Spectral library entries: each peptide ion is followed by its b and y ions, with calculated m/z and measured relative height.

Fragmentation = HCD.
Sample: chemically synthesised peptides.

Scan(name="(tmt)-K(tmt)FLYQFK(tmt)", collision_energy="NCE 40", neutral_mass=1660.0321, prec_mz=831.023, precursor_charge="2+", peaks=[(587.43, 100, "b1"), (376.28, 61, "y1"), (734.50, 60, "b2"), (847.58, 54, "b3"), (523.34, 44, "y2"), (1138.70, 43, "b5"), (1010.64, 37, "b4"), (814.47, 34, "y4"), (1074.62, 31, "y6"), (651.40, 29, "y3"), (927.55, 20, "y5"), (1285.77, 10, "b6"), (569.85, 8, "b5^2"), (505.83, 6, "b4^2")])

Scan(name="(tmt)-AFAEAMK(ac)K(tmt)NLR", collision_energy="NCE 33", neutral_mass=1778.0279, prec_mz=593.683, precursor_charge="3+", peaks=[(566.35, 100, "y7^2"), (175.12, 59, "y1"), (802.97, 52, "b10^2"), (648.36, 47, "b4"), (739.92, 36, "y10^2"), (746.42, 36, "b9^2"), (689.40, 29, "b8^2"), (719.39, 25, "b5"), (301.21, 23, "b1"), (448.28, 14, "b2"), (666.39, 14, "y9^2"), (519.31, 11, "b3"), (530.83, 8, "y6^2"), (630.87, 8, "y8^2"), (850.43, 8, "b6"), (465.31, 6, "y5^2"), (402.25, 5, "y3"), (288.20, 4, "y2")])

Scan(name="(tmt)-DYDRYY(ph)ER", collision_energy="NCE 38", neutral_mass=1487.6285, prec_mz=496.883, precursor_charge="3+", peaks=[(433.68, 100, "y5^2"), (175.12, 77, "y1"), (345.20, 76, "b1"), (390.20, 52, "b4^2"), (572.73, 52, "y7^2"), (623.29, 44, "b3"), (547.19, 41, "y3"), (710.25, 33, "y4"), (471.73, 30, "b5^2"), (508.26, 27, "b2"), (657.77, 24, "b7^2"), (304.16, 21, "y2"), (593.24, 20, "b6^2"), (355.63, 8, "y4^2")])

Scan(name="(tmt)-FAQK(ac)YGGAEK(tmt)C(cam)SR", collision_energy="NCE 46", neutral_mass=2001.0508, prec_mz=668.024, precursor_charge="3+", peaks=[(377.24, 100, "b1"), (448.28, 72, "b2"), (576.33, 70, "b3"), (175.12, 56, "y1"), (746.44, 26, "b4"), (262.15, 23, "y2"), (1093.56, 17, "y8"), (422.18, 15, "y3"), (390.22, 14, "y4^2"), (1256.63, 14, "y9"), (1094.58, 13, "b8"), (373.72, 11, "b4^2"), (547.28, 7, "y8^2"), (779.44, 7, "y4"), (909.50, 6, "b5"), (628.82, 5, "y9^2"), (1023.55, 5, "b7"), (1036.54, 5, "y7"), (1426.73, 5, "y10"), (713.87, 4, "y10^2"), (1223.63, 4, "b9"), (518.77, 3, "y7^2"), (547.80, 3, "b8^2"), (813.42, 3, "y12^2"), (966.52, 3, "b6"), (777.90, 2, "y11^2"), (908.48, 2, "y5"), (979.52, 2, "y6")])

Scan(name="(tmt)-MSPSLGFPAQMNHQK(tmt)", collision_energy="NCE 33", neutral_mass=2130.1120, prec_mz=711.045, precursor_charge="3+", peaks=[(591.82, 100, "y8^2"), (949.50, 97, "b7"), (802.43, 89, "b6"), (504.33, 82, "y2"), (376.28, 75, "y1"), (641.39, 51, "y3"), (321.20, 46, "y3^2"), (755.44, 43, "y4"), (448.24, 36, "b2"), (361.21, 35, "b1"), (886.48, 32, "y5"), (632.33, 25, "b4"), (1182.63, 23, "y8"), (745.41, 21, "b5"), (378.22, 20, "y4^2"), (443.74, 20, "y5^2"), (1117.59, 13, "b9"), (507.77, 12, "y6^2"), (665.35, 11, "y9^2"), (693.86, 10, "y10^2"), (814.40, 10, "b13^2"), (1014.54, 10, "y6"), (842.45, 9, "y13^2"), (1245.65, 9, "b10"), (1085.57, 8, "y7"), (543.29, 7, "y7^2"), (878.43, 6, "b14^2"), (885.96, 6, "y14^2"), (750.40, 5, "y11^2"), (545.30, 4, "b3"), (1376.69, 4, "b11"), (1490.73, 4, "b12"), (1046.55, 2, "b8")])

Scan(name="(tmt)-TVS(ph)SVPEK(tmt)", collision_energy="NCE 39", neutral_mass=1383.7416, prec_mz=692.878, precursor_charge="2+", peaks=[(602.37, 100, "y3"), (376.28, 44, "y1"), (331.22, 33, "b1"), (430.29, 13, "b2"), (701.44, 7, "y4"), (788.47, 5, "y5"), (505.32, 4, "y2")])

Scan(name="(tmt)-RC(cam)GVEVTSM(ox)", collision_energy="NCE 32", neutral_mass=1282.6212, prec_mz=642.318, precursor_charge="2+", peaks=[(166.05, 100, "y1"), (253.09, 98, "y2"), (416.22, 96, "b5^2"), (559.79, 91, "b8^2"), (831.43, 81, "b5"), (516.28, 74, "b7^2"), (546.30, 51, "b2"), (930.50, 51, "b6"), (465.76, 50, "b6^2"), (1031.55, 48, "b7"), (1118.58, 27, "b8"), (354.13, 23, "y3"), (702.39, 12, "b4"), (386.27, 11, "b1")])

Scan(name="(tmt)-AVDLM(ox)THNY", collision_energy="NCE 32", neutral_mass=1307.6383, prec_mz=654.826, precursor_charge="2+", peaks=[(515.30, 100, "b3"), (628.39, 70, "b4"), (775.42, 45, "b5"), (876.47, 41, "b6"), (564.29, 31, "b8^2"), (433.18, 28, "y3"), (507.27, 21, "b7^2"), (301.21, 14, "b1"), (296.12, 13, "y2"), (400.28, 12, "b2"), (534.23, 9, "y4"), (182.08, 4, "y1"), (1013.53, 3, "b7"), (681.27, 2, "y5")])

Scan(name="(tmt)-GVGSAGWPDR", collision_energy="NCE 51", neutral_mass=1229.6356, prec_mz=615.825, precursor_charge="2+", peaks=[(175.12, 100, "y1"), (530.31, 53, "b4"), (287.19, 45, "b1"), (601.35, 31, "b5"), (658.37, 29, "b6"), (443.28, 24, "b3"), (386.26, 19, "b2"), (387.20, 17, "y3"), (290.15, 4, "y2"), (845.39, 3, "y8"), (573.28, 2, "y4"), (701.34, 2, "y6"), (788.37, 1, "y7")])

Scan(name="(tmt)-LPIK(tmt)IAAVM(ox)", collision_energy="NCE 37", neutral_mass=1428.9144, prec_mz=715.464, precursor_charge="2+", peaks=[(583.41, 100, "b7^2"), (343.25, 79, "b1"), (547.89, 69, "b6^2"), (632.94, 54, "b8^2"), (512.37, 28, "b5^2"), (455.83, 22, "b4^2"), (1087.67, 21, "y8"), (166.05, 8, "y1"), (910.65, 6, "b4"), (265.12, 5, "y2"), (1094.77, 5, "b6"), (1165.81, 5, "b7"), (553.39, 4, "b3"), (877.54, 3, "y6"), (440.31, 2, "b2"), (544.34, 2, "y8^2"), (407.20, 1, "y4")])

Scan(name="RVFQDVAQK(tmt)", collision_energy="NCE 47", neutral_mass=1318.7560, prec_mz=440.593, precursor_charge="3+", peaks=[(646.33, 100, "b5"), (376.28, 81, "y1"), (403.25, 38, "b3"), (575.37, 35, "y3"), (504.33, 33, "y2"), (531.30, 25, "b4"), (256.18, 24, "b2")])